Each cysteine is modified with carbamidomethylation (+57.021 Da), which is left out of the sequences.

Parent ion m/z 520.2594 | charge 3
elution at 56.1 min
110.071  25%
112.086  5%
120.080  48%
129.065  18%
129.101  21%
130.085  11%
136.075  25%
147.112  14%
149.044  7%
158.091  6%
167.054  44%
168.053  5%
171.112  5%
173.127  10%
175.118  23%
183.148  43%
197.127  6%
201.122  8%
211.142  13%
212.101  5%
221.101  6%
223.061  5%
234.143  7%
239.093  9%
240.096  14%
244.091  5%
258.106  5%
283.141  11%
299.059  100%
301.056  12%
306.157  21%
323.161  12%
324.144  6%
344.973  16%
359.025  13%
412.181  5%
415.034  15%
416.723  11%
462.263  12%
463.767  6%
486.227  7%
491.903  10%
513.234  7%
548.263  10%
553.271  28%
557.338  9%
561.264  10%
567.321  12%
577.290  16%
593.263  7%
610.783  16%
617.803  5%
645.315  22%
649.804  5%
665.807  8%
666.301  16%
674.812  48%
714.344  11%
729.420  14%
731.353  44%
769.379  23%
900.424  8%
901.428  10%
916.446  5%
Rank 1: PLQDSADRLQEMR
Probability correct: 0.99
Mods: none
Backbone bonds with an ion: 7 of 12
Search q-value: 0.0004
Protein match: Periplakin (PPL, A0A671V0I1)
Location: 538-550
Taxon: Sparus aurata
Measured neutral mass: 1557.756 Da
Order not shown by the fragments: S5-D7, R8-E11
Peak labels:
| m/z | ion |
|---|---|
| 175.118 | y1+ |
| 306.157 | y2+ |
| 416.723 | y6++ |
| 553.271 | y9++ |
| 610.783 | y10++ |
| 674.812 | y11++ |
| 731.353 | y12++ |
| 211.142 | b2+ |
| 158.091 | y1-NH3+ |
| 665.807 | y11-H2O++ |
| 666.301 | y11-NH3++ |
| 183.148 | a2+ |
| 112.086 | immonium R-NH3 |

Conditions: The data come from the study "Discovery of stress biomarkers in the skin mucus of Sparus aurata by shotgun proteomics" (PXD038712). The sample derives from Sparus aurata. Sample conditions: material: skin mucus; treatment: hypoxia. Enzymatic digestion was performed using trypsin. Measurements were performed with Q Exactive as the instrument.